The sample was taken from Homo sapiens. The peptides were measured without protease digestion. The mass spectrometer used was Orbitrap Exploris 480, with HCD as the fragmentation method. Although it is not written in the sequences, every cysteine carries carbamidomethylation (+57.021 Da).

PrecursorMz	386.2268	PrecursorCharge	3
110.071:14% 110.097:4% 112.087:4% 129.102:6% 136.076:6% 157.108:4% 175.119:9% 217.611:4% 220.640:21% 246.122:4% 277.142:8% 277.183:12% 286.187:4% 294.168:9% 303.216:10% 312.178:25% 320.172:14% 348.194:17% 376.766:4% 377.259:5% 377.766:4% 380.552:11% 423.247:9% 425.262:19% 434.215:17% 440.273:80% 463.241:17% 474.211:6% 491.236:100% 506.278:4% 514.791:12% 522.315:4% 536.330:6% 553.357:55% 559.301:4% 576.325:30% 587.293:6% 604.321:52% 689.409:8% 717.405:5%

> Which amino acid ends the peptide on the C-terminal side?
Lysine, written K.

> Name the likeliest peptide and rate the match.
RYNGLIHRK - confident, 99%

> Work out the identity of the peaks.
110.071	imm. H
112.087	imm. R-17
129.102	y1-18
136.076	imm. Y
217.611	b3^2
220.640	y3^2
246.122	b4^2
277.183	y4^2
286.187	y2-17
294.168	int(HR)
303.216	y2
320.172	b2
380.552	precursor-17^3
423.247	y3-17
434.215	b3
440.273	y3
463.241	a4
474.211	b4-17
491.236	b4
536.330	y4-17
553.357	y4
576.325	a5
587.293	b5-17
604.321	b5
689.409	a6
717.405	b6

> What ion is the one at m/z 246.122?
The peak at m/z 246.122 belongs to b4^2, i.e. the first 4 residues (RYNG), charge 2+.

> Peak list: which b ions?
b2, b3, b4, b5 and b6.

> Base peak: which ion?
m/z 491.236 corresponds to b4, i.e. the first 4 residues (RYNG), charge 1+.

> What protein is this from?
Large ribosomal subunit protein eL28 (RPL28, P46779), residues 39 to 47.